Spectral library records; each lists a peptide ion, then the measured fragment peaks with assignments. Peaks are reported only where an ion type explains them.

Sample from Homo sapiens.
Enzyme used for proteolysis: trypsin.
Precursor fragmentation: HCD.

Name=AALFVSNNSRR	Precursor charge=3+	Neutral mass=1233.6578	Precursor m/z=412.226
m/z (Th)                 RelativeIntensity [%]    Annotation
112.09                   13                       imm. R-NH3
115.09                   78                       a2
120.08                   100                      imm. F
143.08                   65                       b2
157.13                   25                       int AL-CO
159.11                   7                        int VS-CO
175.12                   48                       y1
185.13                   10                       int AL
187.11                   5                        int VS
219.15                   50                       int FV-CO
233.16                   56                       int LF-CO
247.14                   16                       int FV
256.17                   23                       b3
261.16                   30                       int LF
332.20                   4                        int ALF
367.19                   11                       y6++
416.72                   31                       y7++
490.26                   49                       y8++
515.27                   9                        y4-NH3
546.80                   29                       y9++
582.32                   9                        y10++
629.31                   13                       y5-NH3
646.34                   4                        y5
716.34                   71                       y6-NH3
733.37                   20                       y6
815.41                   22                       y7-NH3
832.44                   7                        y7
962.49                   7                        y8-NH3
Match probability: 99%

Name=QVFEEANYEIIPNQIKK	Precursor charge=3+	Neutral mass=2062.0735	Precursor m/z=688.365
m/z (Th)                 RelativeIntensity [%]    Annotation
120.08                   36                       imm. F
129.10                   7                        y1-H2O
136.08                   24                       imm. Y
147.11                   5                        y1
186.09                   4                        int AN
200.14                   27                       a2
210.12                   4                        b2-H2O
212.10                   4                        int PN
228.13                   10                       b2
249.12                   6                        int FE-CO
259.09                   3                        int EE
275.21                   4                        y2
277.12                   14                       int FE
293.11                   7                        int YE
315.13                   3                        int EAN
340.16                   18                       int PNQ
358.17                   6                        b3-NH3
388.29                   4                        y3
453.25                   15                       int IPNQ
478.20                   4                        int EANY
487.22                   3                        b4-NH3
581.34                   6                        int PNQIK
615.28                   5                        b5-H2O
630.39                   4                        y5
686.31                   5                        b6-H2O
704.33                   3                        b6
710.42                   6                        y6-NH3
727.45                   100                      y6
800.36                   13                       b7-H2O
818.36                   6                        b7
840.53                   27                       y7
953.61                   19                       y8
963.42                   7                        b8-H2O
964.41                   6                        b8-NH3
1082.66                  11                       y9
1092.46                  15                       b9-H2O
1110.47                  3                        b9
1205.55                  6                        b10-H2O
Match probability: 99%